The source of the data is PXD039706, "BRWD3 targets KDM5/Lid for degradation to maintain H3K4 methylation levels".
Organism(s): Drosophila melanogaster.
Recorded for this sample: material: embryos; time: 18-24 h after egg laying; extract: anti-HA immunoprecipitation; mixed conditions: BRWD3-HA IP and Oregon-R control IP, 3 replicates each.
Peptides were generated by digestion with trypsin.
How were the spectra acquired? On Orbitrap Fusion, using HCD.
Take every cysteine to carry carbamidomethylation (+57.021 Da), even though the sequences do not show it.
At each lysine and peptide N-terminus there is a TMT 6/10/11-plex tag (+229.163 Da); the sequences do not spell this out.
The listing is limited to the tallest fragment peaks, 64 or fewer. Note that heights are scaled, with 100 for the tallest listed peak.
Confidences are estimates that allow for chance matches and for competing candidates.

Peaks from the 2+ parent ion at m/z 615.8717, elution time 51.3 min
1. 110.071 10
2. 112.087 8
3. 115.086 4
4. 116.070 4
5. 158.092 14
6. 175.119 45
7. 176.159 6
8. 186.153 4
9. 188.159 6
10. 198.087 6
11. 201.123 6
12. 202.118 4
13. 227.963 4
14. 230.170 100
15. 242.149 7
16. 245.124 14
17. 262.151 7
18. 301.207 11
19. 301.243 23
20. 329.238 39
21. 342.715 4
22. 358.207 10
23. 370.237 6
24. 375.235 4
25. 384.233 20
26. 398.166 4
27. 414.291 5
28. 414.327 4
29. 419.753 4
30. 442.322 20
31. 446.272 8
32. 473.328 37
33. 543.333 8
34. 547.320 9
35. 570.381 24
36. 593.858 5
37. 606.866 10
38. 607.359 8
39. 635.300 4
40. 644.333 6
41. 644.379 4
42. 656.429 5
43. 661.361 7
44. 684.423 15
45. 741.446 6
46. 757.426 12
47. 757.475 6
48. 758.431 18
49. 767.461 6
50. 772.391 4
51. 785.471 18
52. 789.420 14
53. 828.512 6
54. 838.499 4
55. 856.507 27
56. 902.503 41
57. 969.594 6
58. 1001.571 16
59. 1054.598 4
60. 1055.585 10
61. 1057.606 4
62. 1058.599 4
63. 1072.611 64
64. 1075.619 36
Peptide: VLQNTALSR
Match probability: 0.99
Mass error: -0.5 ppm | Explained intensity: 61% | Backbone bonds with an ion: 8 of 8 | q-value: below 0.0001 | Protein: Insulator binding factor 1, isoform A (Ibf1, Q9VHG5) | Taxon: Drosophila melanogaster | Order not shown by the fragments: none
Labelled peaks: 112.087 -> imm(R-NH3) | 158.092 -> y1-NH3 | 175.119 -> y1 | 201.123 -> internal LS | 230.170 -> tag ion | 242.149 -> internal LQ | 245.124 -> y2-NH3 | 262.151 -> y2 | 301.243 -> a1 | 329.238 -> b1 | 358.207 -> y3-NH3 | 375.235 -> y3 | 414.327 -> a2 | 442.322 -> b2 | 446.272 -> y4 | 547.320 -> y5 | 570.381 -> b3 | 606.866 -> p-H2O 2+ | 607.359 -> p-NH3 2+ | 644.333 -> y6-NH3 | 656.429 -> a4 | 661.361 -> y6 | 684.423 -> b4 | 757.475 -> a5 | 767.461 -> b5-H2O | 772.391 -> y7-NH3 | 785.471 -> b5 | 789.420 -> y7 | 828.512 -> a6 | 838.499 -> b6-H2O | 856.507 -> b6 | 902.503 -> y8 | 969.594 -> b7